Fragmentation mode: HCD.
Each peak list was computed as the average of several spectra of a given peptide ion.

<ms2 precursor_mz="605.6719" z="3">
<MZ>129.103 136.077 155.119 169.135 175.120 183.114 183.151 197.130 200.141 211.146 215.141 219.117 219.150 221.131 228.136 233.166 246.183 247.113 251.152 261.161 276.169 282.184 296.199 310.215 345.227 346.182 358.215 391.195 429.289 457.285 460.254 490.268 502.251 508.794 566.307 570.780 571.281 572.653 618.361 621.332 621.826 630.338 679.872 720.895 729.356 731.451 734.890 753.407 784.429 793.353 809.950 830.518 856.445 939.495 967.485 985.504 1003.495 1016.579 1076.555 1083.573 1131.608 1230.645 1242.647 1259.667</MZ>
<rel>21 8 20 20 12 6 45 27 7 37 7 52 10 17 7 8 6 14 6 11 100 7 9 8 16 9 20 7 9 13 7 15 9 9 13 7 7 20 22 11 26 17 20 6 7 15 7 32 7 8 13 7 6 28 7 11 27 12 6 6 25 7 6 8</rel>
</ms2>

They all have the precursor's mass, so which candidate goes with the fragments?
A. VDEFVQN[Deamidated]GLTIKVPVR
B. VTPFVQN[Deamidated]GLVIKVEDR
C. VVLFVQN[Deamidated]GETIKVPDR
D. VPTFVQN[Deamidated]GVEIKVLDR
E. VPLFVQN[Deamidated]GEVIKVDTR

E fits best.

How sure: 0.99
Peak assignments: y2+ at 276.169, internal PL-CO at 183.151, internal PL at 211.146, y13++ at 753.407, b2+ at 197.130, y11-NH3++ at 621.826, y10+ at 1131.608, y5+ at 618.361, a2+ at 169.135, y12++ at 679.872, internal PLF at 358.215, y15+++ at 572.653, y11++ at 630.338, y6+ at 731.451, y4+ at 490.268, y14++ at 809.950, y10++ at 566.307, b4+ at 457.285, y1+ at 175.120, y9+ at 1016.579, internal LF at 261.161, y11-H2O++ at 621.332, b9+ at 985.504, y9++ at 508.794, a4+ at 429.289, y11+ at 1259.667, internal LF-CO at 233.166, b3+ at 310.215, internal VQ at 228.136, y3+ at 391.195, internal VQ-CO at 200.141, y7+ at 830.518, y11-NH3+ at 1242.647